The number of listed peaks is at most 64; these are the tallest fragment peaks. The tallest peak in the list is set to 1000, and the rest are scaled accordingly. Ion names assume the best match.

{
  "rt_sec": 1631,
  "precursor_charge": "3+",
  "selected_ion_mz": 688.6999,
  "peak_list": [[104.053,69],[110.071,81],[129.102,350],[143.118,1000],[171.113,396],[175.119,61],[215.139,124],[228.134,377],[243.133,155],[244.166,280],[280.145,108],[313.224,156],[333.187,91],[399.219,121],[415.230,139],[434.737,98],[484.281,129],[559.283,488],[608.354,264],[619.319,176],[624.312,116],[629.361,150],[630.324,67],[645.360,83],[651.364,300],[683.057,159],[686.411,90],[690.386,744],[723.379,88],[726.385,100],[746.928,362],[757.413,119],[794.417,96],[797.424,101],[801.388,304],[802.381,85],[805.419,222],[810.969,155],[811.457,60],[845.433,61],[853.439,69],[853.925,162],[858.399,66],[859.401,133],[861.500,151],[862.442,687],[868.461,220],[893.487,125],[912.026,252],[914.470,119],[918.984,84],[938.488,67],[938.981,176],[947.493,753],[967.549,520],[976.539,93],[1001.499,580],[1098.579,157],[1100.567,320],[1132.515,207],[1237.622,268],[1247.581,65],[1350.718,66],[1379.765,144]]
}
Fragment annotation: 175.119 is y1 +R, 333.187 is y3 +AS, 559.283 is y5 +PE, 280.145 is y5 2+, 630.324 is y6 +A, 801.388 is y8 +NG, 914.470 is y9 +L, 1001.499 is y10 +S, 1100.567 is y11 +V, 1237.622 is y12 +H, 619.319 is y12 2+, 1350.718 is y13 +L, 726.385 is y14 2+ +T, 805.419 is y16 2+ +GT, 862.442 is y17 2+ +N, 918.984 is y18 2+ +I, 947.493 is y19 2+ +G, 171.113 is b2 +AV, 228.134 is b3 +G, 853.439 is y17-H2O 2+, 853.925 is y17-NH3 2+, 938.488 is y19-H2O 2+, 938.981 is y19-NH3 2+, 143.118 is a2, 215.139 is internal TL, 110.071 is imm(H)
First choice: AVGINGTTLHVSLNGAPEASR (99%)
Theoretical neutral mass: 2063.0760 Da | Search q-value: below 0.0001 | Organism: Akkermansia muciniphila | Neutral mass: 2063.078 Da | Order taken from the database: A1-V2, G6-T7, N14-G15, P17-E18, A19-S20

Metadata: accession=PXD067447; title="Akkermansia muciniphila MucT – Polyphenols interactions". The specimen is from Akkermansia muciniphila ATCC BAA-835. Recorded for this sample: strain: MucT (ATCC BAA-835); material: cells; medium: basal medium; treatment: vehicle control; time: 21 h. Digestion of the proteins employed trypsin. Which instrument and fragmentation? Orbitrap Exploris 480 and HCD.